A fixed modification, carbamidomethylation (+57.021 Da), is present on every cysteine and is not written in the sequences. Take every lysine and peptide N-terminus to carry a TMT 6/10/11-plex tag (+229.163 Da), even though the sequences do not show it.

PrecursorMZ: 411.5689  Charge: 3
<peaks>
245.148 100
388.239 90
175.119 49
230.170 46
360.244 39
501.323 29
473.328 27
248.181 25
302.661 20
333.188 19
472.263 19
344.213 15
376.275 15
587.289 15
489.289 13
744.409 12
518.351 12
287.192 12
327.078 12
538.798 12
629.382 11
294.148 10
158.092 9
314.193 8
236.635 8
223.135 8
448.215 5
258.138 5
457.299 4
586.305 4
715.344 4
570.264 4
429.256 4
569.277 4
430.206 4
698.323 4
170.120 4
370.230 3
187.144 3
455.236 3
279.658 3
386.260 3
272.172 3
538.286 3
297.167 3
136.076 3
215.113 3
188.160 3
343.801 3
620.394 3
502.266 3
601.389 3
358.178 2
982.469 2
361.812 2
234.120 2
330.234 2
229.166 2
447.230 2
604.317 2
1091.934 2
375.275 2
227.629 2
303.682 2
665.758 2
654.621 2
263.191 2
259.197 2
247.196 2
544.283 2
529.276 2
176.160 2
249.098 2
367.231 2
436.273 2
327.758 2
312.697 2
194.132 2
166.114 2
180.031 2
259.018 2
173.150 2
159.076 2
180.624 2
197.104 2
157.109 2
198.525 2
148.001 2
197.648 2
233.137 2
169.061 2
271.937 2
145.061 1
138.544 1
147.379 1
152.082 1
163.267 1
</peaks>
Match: GTLQDGTRR, probability 99%
Explained intensity: 67%; Backbone bonds with an ion: 7 of 8; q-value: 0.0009
Fragment annotation:
y1-H2O: 157.109
y1-NH3: 158.092
internal-GT: 159.076
y2 2+: 166.114
y1: 175.119
cleaved tag: 230.170
y4-NH3 2+: 236.635
y4 2+: 245.148
a1: 259.197
b1: 287.192
y5-NH3 2+: 294.148
y5 2+: 302.661
y2-NH3: 314.193
y6-NH3 2+: 358.178
a2: 360.244
b2-H2O: 370.230
b2: 388.239
internal-DGTR: 430.206
y4-NH3: 472.263
a3: 473.328
y4: 489.289
b3: 501.323
y5-H2O: 586.305
y5-NH3: 587.289
a4: 601.389
y5: 604.317
b4: 629.382
y6-NH3: 715.344
b5: 744.409

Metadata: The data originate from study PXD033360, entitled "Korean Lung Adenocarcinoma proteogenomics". Organism(s): Homo sapiens. Recorded for this sample: material: lung tissue; clinical group: never-smoker lung adenocarcinoma without EGFR or ALK alteration; extract: tryptic peptides, high-pH reversed-phase fraction, global proteome; fraction: 6. Digestion was done with trypsin. The peptide ions were fragmented by HCD; the mass spectrometer was Q Exactive.